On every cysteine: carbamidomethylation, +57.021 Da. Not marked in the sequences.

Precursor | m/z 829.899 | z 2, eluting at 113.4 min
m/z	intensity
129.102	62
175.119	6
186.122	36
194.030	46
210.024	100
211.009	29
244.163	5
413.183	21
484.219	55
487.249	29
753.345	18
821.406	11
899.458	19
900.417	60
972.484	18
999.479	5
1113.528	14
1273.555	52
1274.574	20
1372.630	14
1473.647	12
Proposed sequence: GKTVCNVFFENSTR (99%)
Monoisotopic mass: 1657.7882 Da
Cleavages seen: 8 of 13
Taxon: Pseudomonas putida
Observed mass: 1657.783 Da
Order not shown by the fragments: G1-K2, F9-T13
Ion assignments:
- y(1), 175.119
- b(2), 186.122
- y(6), 753.345
- y(7), 900.417
- y(8), 999.479
- y(9), 1113.528
- y(10), 1273.555
- y(11), 1372.630
- y(12), 1473.647

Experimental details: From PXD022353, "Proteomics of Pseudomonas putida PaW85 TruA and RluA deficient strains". The sample derives from Pseudomonas putida KT2440. Sample conditions: strain: PaW85 (KT2440 isogenic); material: whole cells; genotype: rluA deletion; medium: M9 glucose + casamino acids; time: mid-log phase. enzyme=trypsin. Data acquired on LTQ Orbitrap XL.